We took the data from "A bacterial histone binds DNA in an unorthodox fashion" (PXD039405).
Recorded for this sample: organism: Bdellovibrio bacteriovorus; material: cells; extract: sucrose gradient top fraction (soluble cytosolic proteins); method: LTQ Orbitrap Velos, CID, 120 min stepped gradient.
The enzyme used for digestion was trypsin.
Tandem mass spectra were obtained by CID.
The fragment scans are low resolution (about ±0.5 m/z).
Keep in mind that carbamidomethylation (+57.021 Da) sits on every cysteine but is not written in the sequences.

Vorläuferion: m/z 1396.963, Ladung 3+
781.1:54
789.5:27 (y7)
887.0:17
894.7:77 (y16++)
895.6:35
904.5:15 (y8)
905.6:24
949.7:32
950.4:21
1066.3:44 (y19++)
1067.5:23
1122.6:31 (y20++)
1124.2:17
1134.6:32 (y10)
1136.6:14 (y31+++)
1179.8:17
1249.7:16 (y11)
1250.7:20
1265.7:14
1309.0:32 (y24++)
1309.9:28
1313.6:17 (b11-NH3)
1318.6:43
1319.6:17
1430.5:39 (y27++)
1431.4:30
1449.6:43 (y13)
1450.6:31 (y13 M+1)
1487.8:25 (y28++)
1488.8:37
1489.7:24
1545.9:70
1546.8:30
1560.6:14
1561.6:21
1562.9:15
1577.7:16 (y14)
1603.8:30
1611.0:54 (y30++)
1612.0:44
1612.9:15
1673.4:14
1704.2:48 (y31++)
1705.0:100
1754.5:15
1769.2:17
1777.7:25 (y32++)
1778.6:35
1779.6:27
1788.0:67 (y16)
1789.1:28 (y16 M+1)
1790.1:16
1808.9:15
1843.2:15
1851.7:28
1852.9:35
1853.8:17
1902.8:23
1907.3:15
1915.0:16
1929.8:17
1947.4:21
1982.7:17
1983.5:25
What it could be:
#1 QTASTFFWMDDGADSGDILSQQPIQISDDDDAASLYHK (90%)
Modifications: none
Formula: C181H266N46O67S
Monoisotopic mass: 4187.8542 Da
Intensity explained: 37%
Bonds covered: 15 of 37
Source protein: Putative formyltransferase (Bd1681, Q6MMF2)
Position in protein: 127-164
Neutral mass: 4187.867 Da